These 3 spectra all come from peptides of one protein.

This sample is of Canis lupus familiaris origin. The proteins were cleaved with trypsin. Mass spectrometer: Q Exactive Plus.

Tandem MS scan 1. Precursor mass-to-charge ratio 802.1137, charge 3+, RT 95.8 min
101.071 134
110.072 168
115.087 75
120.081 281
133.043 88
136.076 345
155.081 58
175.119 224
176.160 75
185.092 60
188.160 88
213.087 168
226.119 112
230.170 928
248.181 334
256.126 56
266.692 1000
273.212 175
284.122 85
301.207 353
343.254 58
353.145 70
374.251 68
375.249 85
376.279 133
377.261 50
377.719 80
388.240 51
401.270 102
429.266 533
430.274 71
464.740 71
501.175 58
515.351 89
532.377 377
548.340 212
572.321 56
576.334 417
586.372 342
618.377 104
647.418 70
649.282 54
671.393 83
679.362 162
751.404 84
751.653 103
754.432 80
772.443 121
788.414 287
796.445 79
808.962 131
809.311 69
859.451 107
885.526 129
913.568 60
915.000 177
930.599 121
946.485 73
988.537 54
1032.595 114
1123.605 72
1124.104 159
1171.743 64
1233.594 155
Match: (tmt)-AQFPDASATDLQGLIDK(tmt)R
ID confidence: 99%
Close rivals: none in contention
Ion assignments: immonium Q = 101.071, immonium F = 120.081, y1 = 175.119, internal-PD-CO = 185.092, internal-PD = 213.087, tag ion = 230.170, y2++ = 266.692, a1 = 273.212, internal-PDA = 284.122, b1 = 301.207, a2 = 401.270, b2 = 429.266, y2-NH3 = 515.351, y2 = 532.377, a3 = 548.340, b3 = 576.334, y8++ = 586.372, b5 = 788.414, precursor-NH3+++ = 796.445, y13++ = 808.962, b6 = 859.451, y6-NH3 = 913.568, y15++ = 915.000, y6 = 930.599, b7 = 946.485, y16++ = 988.537, y8 = 1171.743, b10 = 1233.594

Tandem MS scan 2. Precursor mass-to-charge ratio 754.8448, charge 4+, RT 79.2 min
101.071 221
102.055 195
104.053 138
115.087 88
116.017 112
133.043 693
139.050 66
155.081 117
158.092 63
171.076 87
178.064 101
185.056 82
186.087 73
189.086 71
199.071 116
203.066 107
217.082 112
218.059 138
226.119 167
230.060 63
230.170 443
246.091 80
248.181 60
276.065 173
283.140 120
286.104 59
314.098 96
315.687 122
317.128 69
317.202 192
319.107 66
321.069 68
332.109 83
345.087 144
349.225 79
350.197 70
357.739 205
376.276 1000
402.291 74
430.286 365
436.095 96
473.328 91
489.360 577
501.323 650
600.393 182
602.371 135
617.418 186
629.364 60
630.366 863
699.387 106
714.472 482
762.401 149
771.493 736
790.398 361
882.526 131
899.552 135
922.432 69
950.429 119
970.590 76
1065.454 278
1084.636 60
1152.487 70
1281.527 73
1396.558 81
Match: (tmt)-SLAEC(cam)C(cam)DSEDSTGC(cam)MNAQGPQLK(tmt)
ID confidence: 99%
Close rivals: none in contention
Ion assignments: immonium Q = 101.071, immonium E = 102.055, immonium M = 104.053, immonium C(cam) = 133.043, internal-GP = 155.081, internal-NA-CO = 158.092, internal-ST-H2O = 171.076, internal-DS-H2O = 185.056, internal-NA = 186.087, internal-ST = 189.086, internal-SE-H2O = 199.071, internal-DS = 203.066, internal-SE = 217.082, internal-GC(cam) = 218.059, internal-PQ = 226.119, tag ion = 230.170, internal-MN = 246.091, internal-C(cam)D = 276.065, internal-QGP = 283.140, internal-DSE-H2O = 314.098, internal-MNA = 317.128, b1 = 317.202, internal-TGC(cam) = 319.107, internal-C(cam)C(cam) = 321.069, internal-DSE = 332.109, y4-NH3++ = 349.225, y4++ = 357.739, y1 = 376.276, a2 = 402.291, b2 = 430.286, internal-C(cam)C(cam)D = 436.095, a3 = 473.328, y2 = 489.360, b3 = 501.323, y3-NH3 = 600.393, a4 = 602.371, y3 = 617.418, b4 = 630.366, y4 = 714.472, a5 = 762.401, y5 = 771.493, b5 = 790.398, y6-NH3 = 882.526, y6 = 899.552, a6 = 922.432, b6 = 950.429, y7 = 970.590, b7 = 1065.454, y8 = 1084.636, b8 = 1152.487, b9 = 1281.527, b10 = 1396.558

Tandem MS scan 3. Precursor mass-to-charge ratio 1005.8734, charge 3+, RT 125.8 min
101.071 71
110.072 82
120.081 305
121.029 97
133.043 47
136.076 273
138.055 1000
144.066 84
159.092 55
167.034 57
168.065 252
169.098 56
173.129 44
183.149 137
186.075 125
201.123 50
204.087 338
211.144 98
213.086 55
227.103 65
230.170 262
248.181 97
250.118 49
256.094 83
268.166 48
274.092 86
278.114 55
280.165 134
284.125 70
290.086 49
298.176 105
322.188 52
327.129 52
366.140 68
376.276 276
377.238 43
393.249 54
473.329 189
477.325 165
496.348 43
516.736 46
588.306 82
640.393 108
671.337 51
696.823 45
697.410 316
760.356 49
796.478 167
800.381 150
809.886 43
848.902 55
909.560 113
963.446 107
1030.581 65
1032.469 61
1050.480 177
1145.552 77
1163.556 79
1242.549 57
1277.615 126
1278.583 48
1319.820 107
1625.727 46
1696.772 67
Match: (tmt)-FMYEYSINYGQAPLSLLVGYTK(tmt)
ID confidence: 99%
Close rivals: none in contention
Ion assignments: immonium Q = 101.071, immonium F = 120.081, immonium Y = 136.076, tag ion = 230.170, internal-PLS-H2O = 280.165, internal-PLS = 298.176, y1 = 376.276, b1 = 377.238, y2 = 477.325, y3 = 640.393, b3 = 671.337, y4 = 697.410, y5 = 796.478, b4 = 800.381, y6 = 909.560, b5 = 963.446, b6-H2O = 1032.469, b6 = 1050.480, b7-H2O = 1145.552, b7 = 1163.556, b8 = 1277.615, y10 = 1319.820, b11 = 1625.727, b12 = 1696.772

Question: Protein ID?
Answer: Vitamin D-binding protein (GC, A0A8P0TJY2).

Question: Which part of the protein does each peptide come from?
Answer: FMYEYSINYGQAPLSLLVGYTK (176-197), SLAECCDSEDSTGCMNAQGPQLK (388-410), AQFPDASATDLQGLIDKR (445-462).

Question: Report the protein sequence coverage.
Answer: Covered residues: 63/491 (13%).